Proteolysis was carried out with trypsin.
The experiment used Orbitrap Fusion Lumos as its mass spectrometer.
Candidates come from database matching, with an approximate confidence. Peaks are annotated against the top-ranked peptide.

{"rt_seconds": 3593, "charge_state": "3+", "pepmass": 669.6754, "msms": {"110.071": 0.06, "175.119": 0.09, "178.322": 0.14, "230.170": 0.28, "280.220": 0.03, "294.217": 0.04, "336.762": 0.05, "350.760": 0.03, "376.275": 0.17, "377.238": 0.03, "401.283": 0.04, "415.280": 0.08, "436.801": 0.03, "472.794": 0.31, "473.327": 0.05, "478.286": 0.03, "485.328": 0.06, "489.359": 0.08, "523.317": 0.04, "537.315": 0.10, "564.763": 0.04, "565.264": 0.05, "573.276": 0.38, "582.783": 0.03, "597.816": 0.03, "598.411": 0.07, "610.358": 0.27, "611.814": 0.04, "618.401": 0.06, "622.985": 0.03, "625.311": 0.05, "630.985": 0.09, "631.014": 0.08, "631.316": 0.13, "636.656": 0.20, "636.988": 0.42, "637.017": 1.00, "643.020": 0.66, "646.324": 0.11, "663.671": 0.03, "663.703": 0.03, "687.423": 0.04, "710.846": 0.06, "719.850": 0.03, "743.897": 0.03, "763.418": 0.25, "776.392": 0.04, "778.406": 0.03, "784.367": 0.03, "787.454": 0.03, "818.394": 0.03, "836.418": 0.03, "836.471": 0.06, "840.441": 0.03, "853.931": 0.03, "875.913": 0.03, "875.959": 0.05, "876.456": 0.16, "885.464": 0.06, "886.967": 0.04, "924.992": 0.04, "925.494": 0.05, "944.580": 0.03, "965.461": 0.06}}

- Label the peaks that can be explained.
  376.275 (y1 +K[TMT6plex]) | 489.359 (y2 +L) | 618.401 (y3 +E) | 294.217 (b1++ +[TMT6plex]-K[TMT6plex]) | 350.760 (b2++ +L) | 415.280 (b3++ +E) | 944.580 (b4 +D) | 472.794 (b4++) | 537.315 (b5++ +E) | 611.814 (b6++ +C[Methylthio]) | 687.423 (y4-H3PO4) | 836.418 (y5-H3PO4) | 965.461 (y6-H3PO4) | 646.324 (b7-H3PO4++) | 710.846 (b8-H3PO4++) | 637.017 (precursor-H3PO4+++) | 663.671 (precursor-H2O+++) | 230.170 (cleaved tag)

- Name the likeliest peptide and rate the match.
  [TMT6plex]-K[TMT6plex]LEDEC[Methylthio]S[Phospho]ELK[TMT6plex] - 99%

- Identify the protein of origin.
  Myosin-2 (Myh2, G3UW82), residues 949 to 958 (other genes whose proteins hold it: 7).